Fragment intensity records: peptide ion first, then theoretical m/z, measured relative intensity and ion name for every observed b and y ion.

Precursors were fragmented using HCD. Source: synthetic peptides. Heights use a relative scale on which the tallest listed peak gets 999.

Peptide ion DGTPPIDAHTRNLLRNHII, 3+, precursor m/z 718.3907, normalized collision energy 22
173.056;32 (b2),
245.186;13 (y2),
274.103;241 (b3),
625.378;12 (y10++),
729.426;67 (y12++),
786.940;32 (y13++),
843.482;19 (y14++),
892.008;326 (y15++),
940.534;999 (y16++),
954.993;66 (b17++)

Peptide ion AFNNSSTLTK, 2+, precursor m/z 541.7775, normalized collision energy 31
147.113;85 (y1),
219.113;287 (b2),
248.160;164 (y2),
333.156;37 (b3),
361.245;66 (y3),
375.703;6 (y7++),
432.725;30 (y8++),
447.199;24 (b4),
462.292;61 (y4),
506.259;95 (y9++),
534.231;11 (b5),
549.324;194 (y5),
636.356;331 (y6),
750.399;385 (y7),
864.442;999 (y8),
1011.511;28 (y9)

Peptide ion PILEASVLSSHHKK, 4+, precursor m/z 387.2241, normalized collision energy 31
147.113;357 (y1),
211.144;363 (b2),
275.166;77 (y4++),
275.208;70 (y2),
318.682;106 (y5++),
324.228;290 (b3),
362.198;548 (y6++),
412.267;170 (y3),
418.741;999 (y7++),
453.271;350 (b4),
468.275;195 (y8++),
511.791;126 (y9++),
524.308;170 (b5),
549.326;81 (y4),
611.340;90 (b6),
636.358;132 (y5),
723.390;300 (y6),
836.474;119 (y7)

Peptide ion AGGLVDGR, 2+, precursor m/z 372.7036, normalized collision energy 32
129.066;203 (b2),
175.119;76 (y1),
186.087;197 (b3),
223.622;17 (y4++),
232.140;999 (y2),
280.164;12 (y5++),
299.171;39 (b4),
308.674;2 (y6++),
337.185;2 (y7++),
347.167;425 (y3),
446.236;687 (y4),
559.320;93 (y5),
616.341;253 (y6),
673.363;335 (y7)

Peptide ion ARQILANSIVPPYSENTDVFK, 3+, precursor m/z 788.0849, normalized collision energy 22
147.113;5 (y1),
235.148;5 (b4++),
294.181;7 (y2),
384.230;4 (b7++),
393.250;5 (y3),
427.746;71 (b8++),
469.288;5 (b4),
484.288;83 (b9++),
533.822;94 (b10++),
551.756;2 (y9++),
582.348;19 (b11++),
600.283;10 (y10++),
648.809;999 (y11++),
653.409;6 (b6),
698.343;46 (y12++),
712.406;3 (b13++),
723.367;5 (y6),
755.922;3 (b14++),
767.452;7 (b7),
852.410;5 (y7),
854.484;58 (b8),
939.442;7 (y8),
967.568;128 (b9),
1066.637;318 (b10),
1102.505;5 (y9),
1199.558;37 (y10),
1296.611;290 (y11),
1395.679;19 (y12)

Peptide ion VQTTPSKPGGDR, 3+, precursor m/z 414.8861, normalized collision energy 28
175.119;296 (y1),
228.134;213 (b2),
251.124;173 (y5++),
315.172;49 (y6++),
404.189;39 (y4),
407.214;999 (y8++),
457.738;178 (y9++),
501.242;633 (y5),
508.262;363 (y10++),
572.291;162 (y11++),
629.337;77 (y6),
716.369;38 (y7),
813.421;288 (y8)

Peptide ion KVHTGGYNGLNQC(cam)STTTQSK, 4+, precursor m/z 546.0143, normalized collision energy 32
147.113;105 (y1),
234.145;139 (y2),
362.203;91 (y3),
365.230;67 (b3),
372.195;80 (b7++),
381.196;46 (b11+++),
423.883;155 (b12+++),
429.217;147 (b8++),
456.708;37 (y8++),
457.728;999 (b9++),
463.251;272 (y4),
477.226;41 (b13+++),
514.270;537 (b10++),
564.299;476 (y5),
571.291;446 (b11++),
635.320;282 (b12++),
665.346;530 (y6),
715.336;82 (b13++),
743.383;54 (b7),
752.378;705 (y7),
912.409;260 (y8),
914.448;220 (b9),
1027.532;70 (b10)

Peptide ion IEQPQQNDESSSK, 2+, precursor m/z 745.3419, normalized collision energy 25
147.113;23 (y1),
234.145;29 (y2),
243.134;244 (b2),
321.177;43 (y3),
371.193;516 (b3),
408.209;52 (y4),
511.723;27 (y9++),
537.251;43 (y5),
560.249;549 (y10++),
596.304;23 (b5),
624.279;472 (y11++),
652.278;48 (y6),
688.800;93 (y12++),
724.362;25 (b6),
766.321;103 (y7),
838.405;13 (b7),
894.380;91 (y8),
953.432;13 (b8),
1022.439;26 (y9),
1082.475;11 (b9),
1119.491;999 (y10),
1247.550;61 (y11)

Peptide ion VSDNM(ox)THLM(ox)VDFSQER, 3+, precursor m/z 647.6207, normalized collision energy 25
175.119;128 (y1),
187.108;309 (b2),
302.135;25 (b3),
514.229;22 (y8++),
519.252;82 (y4),
531.223;61 (b9++),
570.771;30 (y9++),
666.321;133 (y5),
689.825;138 (y11++),
763.342;93 (y12++),
781.348;118 (y6),
820.364;225 (y13++),
877.877;819 (y14++),
880.416;107 (y7),
921.393;999 (y15++),
1027.451;39 (y8),
1140.535;21 (y9)

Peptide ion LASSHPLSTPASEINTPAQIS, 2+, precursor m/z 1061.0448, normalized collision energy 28
106.050;37 (y1),
110.071;16 (H immonium),
185.128;10 (b2),
219.134;32 (y2),
347.193;141 (y3),
418.230;17 (y4),
496.251;160 (b5),
515.282;999 (y5),
593.304;22 (b6),
616.330;183 (y6),
639.820;68 (b13++),
696.362;56 (b14++),
706.388;60 (b7),
730.373;64 (y7),
753.383;85 (b15++),
793.420;67 (b8),
803.907;365 (b16++),
852.434;42 (b17++),
887.952;173 (b18++),
894.468;239 (b9),
925.468;17 (y18++),
951.981;291 (b19++),
968.984;21 (y19++),
991.521;35 (b10),
1004.503;36 (y20++),
1008.523;317 (b20++),
1062.558;118 (b11),
1149.590;45 (b12),
1227.622;54 (y12),
1278.632;192 (b13),
1391.717;284 (b14),
1505.759;233 (b15),
1606.807;544 (b16),
1625.838;16 (y16),
1774.897;68 (b18)